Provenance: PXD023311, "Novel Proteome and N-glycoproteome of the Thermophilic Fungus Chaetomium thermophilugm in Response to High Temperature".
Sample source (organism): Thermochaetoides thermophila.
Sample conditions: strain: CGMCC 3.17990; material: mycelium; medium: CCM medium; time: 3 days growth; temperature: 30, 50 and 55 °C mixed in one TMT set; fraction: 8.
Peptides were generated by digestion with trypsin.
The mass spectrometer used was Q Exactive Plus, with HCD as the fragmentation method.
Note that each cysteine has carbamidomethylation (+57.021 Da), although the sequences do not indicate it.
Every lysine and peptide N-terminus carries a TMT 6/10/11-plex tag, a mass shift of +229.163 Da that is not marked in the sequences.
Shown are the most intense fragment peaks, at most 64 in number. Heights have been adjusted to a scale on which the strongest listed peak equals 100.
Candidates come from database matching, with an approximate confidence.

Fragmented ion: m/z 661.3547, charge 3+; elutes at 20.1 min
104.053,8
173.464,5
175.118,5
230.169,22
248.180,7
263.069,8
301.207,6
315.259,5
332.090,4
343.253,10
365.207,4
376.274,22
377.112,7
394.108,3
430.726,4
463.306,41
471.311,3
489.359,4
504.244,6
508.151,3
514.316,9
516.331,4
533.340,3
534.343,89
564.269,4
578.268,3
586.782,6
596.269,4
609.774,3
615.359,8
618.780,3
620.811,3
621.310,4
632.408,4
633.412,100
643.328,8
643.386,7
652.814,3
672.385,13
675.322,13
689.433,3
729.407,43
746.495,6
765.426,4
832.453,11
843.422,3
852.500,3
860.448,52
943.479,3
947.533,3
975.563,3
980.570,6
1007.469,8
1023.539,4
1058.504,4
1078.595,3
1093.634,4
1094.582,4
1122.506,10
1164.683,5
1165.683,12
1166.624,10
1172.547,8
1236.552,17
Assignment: IGNTGGMM(ox)DNIVASK
Posterior probability: 0.99
Other candidates: n/a
Modifications: oxidation on M8; Molecular formula: C77[13C]8H146N20[15N]2O27S2; Mass error: +2.2 ppm; Protein match: ATP citrate synthase (CTHT_0015950, G0S246); Position in protein: 181-195; Taxon: Chaetomium thermophilum; Observed mass: 1981.042 Da; Order taken from the database: G2-N3
Fragment matches: 104.053 immonium M, 230.169 cleaved tag, 263.069 internal M(ox)D, 315.259 a1, 343.253 b1, 376.274 y1, 377.112 internal M(ox)DN, 394.108 internal MM(ox)D, 463.306 y2, 508.151 internal MM(ox)DN, 514.316 b3, 516.331 y3-H2O, 534.343 y3, 615.359 b4, 633.412 y4, 672.385 b5, 729.407 b6, 746.495 y5, 832.453 a7, 843.422 b7-NH3, 860.448 b7, 943.479 b8-CH4SO, 975.563 y7, 1058.504 b9-CH4SO, 1122.506 b9, 1172.547 b10-CH4SO, 1236.552 b10